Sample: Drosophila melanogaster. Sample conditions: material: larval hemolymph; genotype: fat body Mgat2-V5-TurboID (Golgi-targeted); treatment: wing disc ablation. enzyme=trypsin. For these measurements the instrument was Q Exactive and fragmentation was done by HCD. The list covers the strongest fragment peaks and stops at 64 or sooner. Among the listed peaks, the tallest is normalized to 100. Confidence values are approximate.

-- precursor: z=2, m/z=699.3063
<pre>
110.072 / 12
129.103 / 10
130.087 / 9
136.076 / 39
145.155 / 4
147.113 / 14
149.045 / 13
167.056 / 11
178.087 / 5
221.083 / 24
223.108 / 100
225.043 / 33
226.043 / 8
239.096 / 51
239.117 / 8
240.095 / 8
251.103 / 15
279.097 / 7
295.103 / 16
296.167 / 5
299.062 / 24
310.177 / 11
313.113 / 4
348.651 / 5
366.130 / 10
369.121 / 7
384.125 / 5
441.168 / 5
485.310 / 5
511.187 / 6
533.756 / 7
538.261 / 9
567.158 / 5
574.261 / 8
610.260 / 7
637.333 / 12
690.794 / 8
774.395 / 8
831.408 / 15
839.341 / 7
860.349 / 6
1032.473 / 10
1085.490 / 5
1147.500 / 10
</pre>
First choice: SYDSNGHVNNYK
Conf.: very strong, 99%
Modifications: none
Elemental formula: C59H84N18O22
Theoretical neutral mass: 1396.6008 Da
Intensity explained: 53%
Backbone bonds with an ion: 8 of 11
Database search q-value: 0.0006
Protein match: Fondue, isoform B (fon, Q9VIX7)
Residues: 527-538
Taxon: Drosophila melanogaster
Cleavage: one end was not made by the enzyme
Order not shown by the fragments: S1-Y2, S4-N5
Peak annotations: 147.113 is y1; 310.177 is y2; 538.261 is y4; 637.333 is y5; 774.395 is y6; 831.408 is y7; 1032.473 is y9; 1147.500 is y10; 574.261 is y10++; 251.103 is b2; 366.130 is b3; 860.349 is b8; 129.103 is y1-H2O; 130.087 is y1-NH3; 223.108 is a2; 690.794 is p-NH3++; 279.097 is int(YD); 110.072 is imm(H); 136.076 is imm(Y)